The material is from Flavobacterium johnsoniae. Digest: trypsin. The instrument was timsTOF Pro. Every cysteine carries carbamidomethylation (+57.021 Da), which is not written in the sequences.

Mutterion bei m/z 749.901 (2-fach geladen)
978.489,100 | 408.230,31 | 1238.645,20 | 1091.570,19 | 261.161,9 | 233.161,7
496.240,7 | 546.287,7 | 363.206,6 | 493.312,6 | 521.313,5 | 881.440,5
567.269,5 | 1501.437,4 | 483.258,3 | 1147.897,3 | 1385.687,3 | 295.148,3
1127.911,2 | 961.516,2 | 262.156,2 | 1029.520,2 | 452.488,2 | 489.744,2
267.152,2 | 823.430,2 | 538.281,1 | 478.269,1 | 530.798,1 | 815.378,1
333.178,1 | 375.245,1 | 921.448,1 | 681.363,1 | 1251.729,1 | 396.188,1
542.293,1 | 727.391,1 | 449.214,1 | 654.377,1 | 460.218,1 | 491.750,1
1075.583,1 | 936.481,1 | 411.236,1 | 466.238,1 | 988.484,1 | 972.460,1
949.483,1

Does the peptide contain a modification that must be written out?
No, none.

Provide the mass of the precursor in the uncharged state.
1497.787 Da, the result of (m/z minus 1.00728) times 2.

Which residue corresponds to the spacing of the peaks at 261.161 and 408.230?
Gap: 147.069 | Match: phenylalanine (F) | Residue mass: 147.068

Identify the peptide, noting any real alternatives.
IFFLPSNLAYGEK
ID confidence: 99%
Not ruled out: -

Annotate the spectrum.
978.49: y9 | 408.23: b3 | 1238.65: y11 | 1091.57: y10 | 261.16: b2 | 233.16: a2 | 496.24: y4 | 546.29: y10++ | 521.31: b4 | 881.44: y8 | 567.27: y5 | 483.26: PSNLA internal | 1385.69: y12 | 489.74: y9++ | 333.18: y3

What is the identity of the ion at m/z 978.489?
The m/z 978.489 peak is y9, meaning the last 9 residues (PSNLAYGEK), charge 1+.

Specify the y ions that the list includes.
y3, y4, y5, y8, y9, y10, y11 and y12.